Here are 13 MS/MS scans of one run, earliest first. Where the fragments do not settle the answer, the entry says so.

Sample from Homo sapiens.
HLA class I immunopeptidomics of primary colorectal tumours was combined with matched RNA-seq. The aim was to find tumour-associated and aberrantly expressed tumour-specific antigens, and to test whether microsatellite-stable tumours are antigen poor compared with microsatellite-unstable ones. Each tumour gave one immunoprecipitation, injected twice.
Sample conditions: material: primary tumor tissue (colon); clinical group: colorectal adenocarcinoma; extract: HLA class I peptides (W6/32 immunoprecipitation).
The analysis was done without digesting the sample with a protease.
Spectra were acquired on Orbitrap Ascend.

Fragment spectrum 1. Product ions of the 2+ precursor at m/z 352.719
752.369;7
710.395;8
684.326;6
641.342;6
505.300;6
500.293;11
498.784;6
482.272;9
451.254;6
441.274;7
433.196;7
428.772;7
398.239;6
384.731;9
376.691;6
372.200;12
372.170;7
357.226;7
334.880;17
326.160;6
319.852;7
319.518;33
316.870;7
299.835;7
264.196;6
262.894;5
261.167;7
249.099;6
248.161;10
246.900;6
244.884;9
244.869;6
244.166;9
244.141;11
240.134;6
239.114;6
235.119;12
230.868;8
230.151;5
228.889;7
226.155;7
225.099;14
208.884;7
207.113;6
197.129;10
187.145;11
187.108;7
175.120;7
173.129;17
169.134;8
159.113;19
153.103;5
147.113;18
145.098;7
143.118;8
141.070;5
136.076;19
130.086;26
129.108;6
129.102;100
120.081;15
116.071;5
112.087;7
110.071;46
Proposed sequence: unknown

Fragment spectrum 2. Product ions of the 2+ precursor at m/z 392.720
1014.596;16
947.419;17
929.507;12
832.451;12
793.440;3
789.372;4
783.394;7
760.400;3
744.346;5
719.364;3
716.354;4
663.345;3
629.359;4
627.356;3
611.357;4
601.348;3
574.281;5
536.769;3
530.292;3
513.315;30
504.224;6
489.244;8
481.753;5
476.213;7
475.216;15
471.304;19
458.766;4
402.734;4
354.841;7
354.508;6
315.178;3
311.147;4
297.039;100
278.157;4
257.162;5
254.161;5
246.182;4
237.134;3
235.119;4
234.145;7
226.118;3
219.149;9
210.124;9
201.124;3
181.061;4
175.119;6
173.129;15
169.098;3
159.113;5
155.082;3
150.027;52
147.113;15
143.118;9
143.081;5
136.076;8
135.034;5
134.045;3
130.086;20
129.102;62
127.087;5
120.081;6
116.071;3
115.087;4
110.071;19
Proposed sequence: no peptide assigned

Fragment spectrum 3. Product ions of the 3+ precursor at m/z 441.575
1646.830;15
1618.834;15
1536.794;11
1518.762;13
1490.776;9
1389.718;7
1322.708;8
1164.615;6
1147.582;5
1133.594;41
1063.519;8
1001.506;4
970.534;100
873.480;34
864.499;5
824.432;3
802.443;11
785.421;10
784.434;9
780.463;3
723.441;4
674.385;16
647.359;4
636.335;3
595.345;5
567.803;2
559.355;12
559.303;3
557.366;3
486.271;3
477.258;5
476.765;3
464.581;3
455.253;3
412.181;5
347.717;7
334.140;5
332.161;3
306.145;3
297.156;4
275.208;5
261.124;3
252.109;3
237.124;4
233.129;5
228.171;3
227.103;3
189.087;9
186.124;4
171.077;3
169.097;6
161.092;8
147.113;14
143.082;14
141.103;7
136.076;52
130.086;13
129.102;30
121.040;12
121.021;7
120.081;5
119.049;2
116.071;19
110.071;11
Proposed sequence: no reliable match

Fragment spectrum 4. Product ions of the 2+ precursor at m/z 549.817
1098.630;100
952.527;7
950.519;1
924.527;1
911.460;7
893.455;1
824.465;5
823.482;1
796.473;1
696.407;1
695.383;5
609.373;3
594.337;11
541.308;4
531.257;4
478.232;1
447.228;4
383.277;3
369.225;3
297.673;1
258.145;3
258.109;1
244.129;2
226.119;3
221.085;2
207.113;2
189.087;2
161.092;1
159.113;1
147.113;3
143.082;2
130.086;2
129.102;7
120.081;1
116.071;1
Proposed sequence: RILPESQQK [90%]
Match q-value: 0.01
Annotation:
m/z 1098.63: p
m/z 129.10: y_1-H2O
m/z 952.53: b_8
m/z 824.47: b_7
m/z 541.31: p-NH3²⁺
m/z 609.37: b_5
m/z 383.28: b_3
m/z 147.11: y_1
m/z 258.15: y_2-NH3
m/z 130.09: y_1-NH3
m/z 924.53: a_8
m/z 796.47: a_7
m/z 696.41: b_6
Probably co-isolated: STSETPQPPR (2+), giving b_2 189.09, y_3 369.23, y_5 594.34, y_6 695.38, y_8 911.46

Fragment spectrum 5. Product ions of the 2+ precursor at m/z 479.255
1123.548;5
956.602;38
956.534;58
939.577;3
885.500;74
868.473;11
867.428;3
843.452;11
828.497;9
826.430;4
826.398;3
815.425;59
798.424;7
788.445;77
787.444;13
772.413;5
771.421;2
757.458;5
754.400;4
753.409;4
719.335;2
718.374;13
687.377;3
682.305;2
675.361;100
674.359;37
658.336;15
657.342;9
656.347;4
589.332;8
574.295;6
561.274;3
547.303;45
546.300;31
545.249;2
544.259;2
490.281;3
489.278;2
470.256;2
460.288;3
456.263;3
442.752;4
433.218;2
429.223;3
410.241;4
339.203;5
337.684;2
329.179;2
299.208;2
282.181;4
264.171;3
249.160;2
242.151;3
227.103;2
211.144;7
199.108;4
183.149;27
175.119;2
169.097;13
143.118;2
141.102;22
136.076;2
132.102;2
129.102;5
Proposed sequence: no peptide assigned
Seems to contain ions of: APIQGSRNL (2+), giving y_1 132.10, b_2 169.10, b_3 282.18, b_4 410.24, y_4 489.28, y_5 546.30, y_6 674.36, y_7 787.44

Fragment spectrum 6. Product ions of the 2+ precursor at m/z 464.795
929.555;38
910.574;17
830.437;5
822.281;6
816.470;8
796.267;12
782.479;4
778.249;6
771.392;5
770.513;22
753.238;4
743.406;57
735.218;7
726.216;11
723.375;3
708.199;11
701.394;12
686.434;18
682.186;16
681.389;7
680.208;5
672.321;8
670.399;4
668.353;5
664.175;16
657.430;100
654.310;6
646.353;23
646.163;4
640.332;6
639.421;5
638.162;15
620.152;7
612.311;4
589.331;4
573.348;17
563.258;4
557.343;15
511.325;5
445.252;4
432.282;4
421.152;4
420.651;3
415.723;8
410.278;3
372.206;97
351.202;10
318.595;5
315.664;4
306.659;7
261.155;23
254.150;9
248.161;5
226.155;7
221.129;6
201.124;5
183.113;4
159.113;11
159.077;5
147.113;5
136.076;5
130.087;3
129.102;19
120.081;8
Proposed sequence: GTLPKALTK [50%]; else GTIPKLTAK [40%]
Another sequence also explains some of the peaks.
Annotation (best match):
m/z 657.43: y_6
m/z 770.51: y_7
m/z 129.10: y_1-H2O
m/z 351.20: b_4-H2O
m/z 254.15: b_3-H2O
m/z 511.33: int. PKALT
m/z 147.11: y_1
m/z 159.08: b_2
m/z 248.16: y_2
m/z 639.42: y_6-H2O
m/z 432.28: y_4
m/z 782.48: b_8
m/z 130.09: y_1-NH3
m/z 410.28: int. LPKA
Probably co-isolated: VSPGERATL (2+), giving y_5 589.33, y_6 646.35, y_7 743.41, y_8 830.44

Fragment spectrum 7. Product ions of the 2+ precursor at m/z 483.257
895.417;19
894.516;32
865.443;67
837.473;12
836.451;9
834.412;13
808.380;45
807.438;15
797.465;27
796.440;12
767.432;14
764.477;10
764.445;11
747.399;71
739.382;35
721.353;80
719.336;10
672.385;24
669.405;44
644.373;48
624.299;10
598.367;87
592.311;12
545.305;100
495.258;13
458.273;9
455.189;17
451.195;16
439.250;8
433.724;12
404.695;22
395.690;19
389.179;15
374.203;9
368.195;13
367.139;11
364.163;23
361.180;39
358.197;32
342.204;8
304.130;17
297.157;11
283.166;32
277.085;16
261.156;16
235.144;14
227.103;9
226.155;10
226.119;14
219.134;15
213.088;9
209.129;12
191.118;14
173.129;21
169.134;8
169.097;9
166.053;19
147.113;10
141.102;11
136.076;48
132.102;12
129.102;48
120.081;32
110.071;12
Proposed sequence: no confident match

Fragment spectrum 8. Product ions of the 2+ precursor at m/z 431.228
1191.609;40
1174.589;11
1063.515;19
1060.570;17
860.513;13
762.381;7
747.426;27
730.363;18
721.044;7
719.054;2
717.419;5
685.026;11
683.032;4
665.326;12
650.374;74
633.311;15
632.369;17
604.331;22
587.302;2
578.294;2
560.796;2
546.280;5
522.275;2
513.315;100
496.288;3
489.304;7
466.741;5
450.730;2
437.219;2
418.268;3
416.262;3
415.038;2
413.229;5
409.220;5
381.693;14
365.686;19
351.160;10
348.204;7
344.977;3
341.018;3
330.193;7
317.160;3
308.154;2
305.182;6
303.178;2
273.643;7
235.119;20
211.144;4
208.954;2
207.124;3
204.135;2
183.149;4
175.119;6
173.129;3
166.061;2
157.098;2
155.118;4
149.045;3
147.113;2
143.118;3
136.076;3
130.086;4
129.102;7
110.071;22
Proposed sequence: unidentified

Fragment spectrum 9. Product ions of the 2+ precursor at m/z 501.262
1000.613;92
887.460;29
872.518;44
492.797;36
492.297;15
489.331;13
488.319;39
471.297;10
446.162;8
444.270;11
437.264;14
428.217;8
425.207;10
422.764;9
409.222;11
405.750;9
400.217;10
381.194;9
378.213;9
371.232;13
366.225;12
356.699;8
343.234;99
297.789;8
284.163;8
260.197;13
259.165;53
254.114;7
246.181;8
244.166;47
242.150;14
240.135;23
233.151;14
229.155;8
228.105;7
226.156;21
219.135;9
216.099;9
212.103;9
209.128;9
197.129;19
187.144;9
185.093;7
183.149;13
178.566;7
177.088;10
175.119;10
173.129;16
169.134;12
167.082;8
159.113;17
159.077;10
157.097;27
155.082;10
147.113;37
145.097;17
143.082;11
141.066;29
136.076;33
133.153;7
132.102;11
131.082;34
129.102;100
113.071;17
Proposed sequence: not identified

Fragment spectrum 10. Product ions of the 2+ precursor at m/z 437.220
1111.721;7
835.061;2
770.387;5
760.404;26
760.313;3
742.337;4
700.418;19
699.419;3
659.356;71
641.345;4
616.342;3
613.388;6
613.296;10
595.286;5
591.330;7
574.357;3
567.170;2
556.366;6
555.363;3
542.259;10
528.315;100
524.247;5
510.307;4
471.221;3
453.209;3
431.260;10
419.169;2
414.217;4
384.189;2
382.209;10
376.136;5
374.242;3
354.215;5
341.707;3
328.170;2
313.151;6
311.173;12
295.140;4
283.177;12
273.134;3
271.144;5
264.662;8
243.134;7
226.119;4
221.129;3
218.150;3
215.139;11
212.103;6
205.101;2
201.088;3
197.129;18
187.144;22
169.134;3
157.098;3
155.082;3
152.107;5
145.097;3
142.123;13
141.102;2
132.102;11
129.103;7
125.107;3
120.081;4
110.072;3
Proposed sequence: SPQSAAAEL [85%]; else another sequence or form [15%]
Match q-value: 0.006
Annotation:
m/z 132.10: y_1
m/z 613.30: b_7
m/z 542.26: b_6
m/z 243.13: y_2-H2O
m/z 313.15: b_3
m/z 595.29: b_7-H2O
m/z 524.25: b_6-H2O
m/z 295.14: b_3-H2O
m/z 742.34: b_8
m/z 157.10: a_2
m/z 453.21: b_5-H2O
m/z 471.22: b_5
Probably co-isolated: LTMPGGVAK (2+), giving b_2 215.14, y_2 218.15, y_4 374.24, y_5 431.26, y_6 528.32, y_7 659.36, y_8 760.40

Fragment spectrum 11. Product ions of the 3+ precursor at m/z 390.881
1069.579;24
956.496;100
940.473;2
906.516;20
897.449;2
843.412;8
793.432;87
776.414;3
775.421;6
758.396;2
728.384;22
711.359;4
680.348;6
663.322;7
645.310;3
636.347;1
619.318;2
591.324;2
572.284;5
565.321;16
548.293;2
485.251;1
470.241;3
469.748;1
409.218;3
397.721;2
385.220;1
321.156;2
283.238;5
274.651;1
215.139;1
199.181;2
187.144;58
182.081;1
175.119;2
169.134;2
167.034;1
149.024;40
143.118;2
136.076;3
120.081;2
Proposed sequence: TIIDRSFRY [99%]
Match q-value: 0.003
Annotation:
m/z 956.50: y_7
m/z 187.14: a_2
m/z 1069.58: y_8
m/z 728.38: y_5
m/z 843.41: y_6
m/z 572.28: y_4
m/z 711.36: y_5-NH3
m/z 136.08: immonium Y
m/z 470.24: y_7-NH3²⁺
m/z 321.16: y_2-NH3
m/z 120.08: immonium F
m/z 385.22: int. IDR
m/z 215.14: b_2
m/z 485.25: y_3
m/z 182.08: y_1
m/z 469.75: y_7-H2O²⁺

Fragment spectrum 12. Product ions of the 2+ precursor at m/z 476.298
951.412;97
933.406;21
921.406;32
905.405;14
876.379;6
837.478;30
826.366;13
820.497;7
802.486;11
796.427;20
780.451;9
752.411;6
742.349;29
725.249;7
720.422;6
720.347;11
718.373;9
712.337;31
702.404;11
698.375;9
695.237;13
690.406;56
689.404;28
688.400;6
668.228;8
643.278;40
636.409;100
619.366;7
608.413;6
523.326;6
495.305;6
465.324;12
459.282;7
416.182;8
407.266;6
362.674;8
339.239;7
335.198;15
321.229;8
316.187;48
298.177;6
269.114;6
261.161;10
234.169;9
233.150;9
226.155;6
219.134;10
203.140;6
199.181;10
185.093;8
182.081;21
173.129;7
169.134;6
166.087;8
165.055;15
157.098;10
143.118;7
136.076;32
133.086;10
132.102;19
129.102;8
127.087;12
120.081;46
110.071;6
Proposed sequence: KPLPTVPSL [80%]; else another sequence or form [20%]
Annotation:
m/z 636.41: b_6
m/z 316.19: y_3
m/z 132.10: y_1
m/z 802.49: b_8-H2O
m/z 219.13: y_2
m/z 321.23: b_3-H2O
m/z 339.24: b_3
m/z 820.50: b_8
m/z 226.16: b_2
m/z 298.18: y_3-H2O
m/z 608.41: a_6

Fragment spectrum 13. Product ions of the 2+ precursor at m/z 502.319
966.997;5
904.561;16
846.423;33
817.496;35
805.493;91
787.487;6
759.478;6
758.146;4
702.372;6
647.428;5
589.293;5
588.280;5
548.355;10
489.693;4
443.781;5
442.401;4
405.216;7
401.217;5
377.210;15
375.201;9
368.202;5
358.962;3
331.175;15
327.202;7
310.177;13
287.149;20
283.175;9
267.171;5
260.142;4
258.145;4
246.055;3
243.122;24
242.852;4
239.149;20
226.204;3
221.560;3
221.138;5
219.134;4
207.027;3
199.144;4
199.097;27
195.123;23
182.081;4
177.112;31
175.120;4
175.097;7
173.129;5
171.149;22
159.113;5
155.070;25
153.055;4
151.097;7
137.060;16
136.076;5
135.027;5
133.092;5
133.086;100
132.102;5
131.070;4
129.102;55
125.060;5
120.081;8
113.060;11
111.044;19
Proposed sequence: VVGTVFIIR [85%]; else another sequence or form [15%]
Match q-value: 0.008
Annotation:
m/z 805.49: y_7
m/z 171.15: a_2
m/z 904.56: y_8
m/z 548.36: y_4
m/z 120.08: immonium F
m/z 405.22: int. GTVF
m/z 787.49: y_7-H2O
m/z 647.43: y_5
m/z 443.78: y_8-H2O²⁺
m/z 258.15: int. VGT
m/z 199.14: b_2
m/z 175.12: y_1